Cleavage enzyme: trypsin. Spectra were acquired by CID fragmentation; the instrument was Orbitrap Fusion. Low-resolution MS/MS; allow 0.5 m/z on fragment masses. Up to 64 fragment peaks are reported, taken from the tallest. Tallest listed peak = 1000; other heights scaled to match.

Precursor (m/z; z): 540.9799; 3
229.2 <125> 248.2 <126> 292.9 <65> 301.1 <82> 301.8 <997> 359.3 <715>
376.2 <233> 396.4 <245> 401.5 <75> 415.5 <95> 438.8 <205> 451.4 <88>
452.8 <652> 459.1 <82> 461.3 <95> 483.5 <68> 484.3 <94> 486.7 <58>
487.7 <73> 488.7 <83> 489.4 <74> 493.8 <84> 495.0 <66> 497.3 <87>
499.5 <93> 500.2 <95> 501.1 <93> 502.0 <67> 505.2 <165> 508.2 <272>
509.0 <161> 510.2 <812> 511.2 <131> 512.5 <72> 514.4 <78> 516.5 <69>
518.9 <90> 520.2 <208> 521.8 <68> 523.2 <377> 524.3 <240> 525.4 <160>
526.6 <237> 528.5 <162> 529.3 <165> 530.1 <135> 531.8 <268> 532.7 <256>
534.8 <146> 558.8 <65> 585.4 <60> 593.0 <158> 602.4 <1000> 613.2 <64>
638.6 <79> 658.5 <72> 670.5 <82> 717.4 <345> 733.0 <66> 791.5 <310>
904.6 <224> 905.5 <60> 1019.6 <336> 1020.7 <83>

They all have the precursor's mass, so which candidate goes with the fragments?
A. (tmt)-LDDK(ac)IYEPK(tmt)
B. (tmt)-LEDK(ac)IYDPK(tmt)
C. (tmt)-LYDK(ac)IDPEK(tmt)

Select C ((tmt)-LYDK(ac)IDPEK(tmt)). Matches among the b and y ions: 6 for A, 1 for B and 15 for C.

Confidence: 99%
Annotation:
y3	602.4
y3(2+)	301.8
b6(2+)	510.2
y4(2+)	359.3
b5(2+)	452.8
y4	717.4
b6	1019.6
b4	791.5
b4(2+)	396.4
y1	376.2
b5	904.6
y2	505.2
b6 13C	1020.7
y3-17	585.4
b5 13C	905.5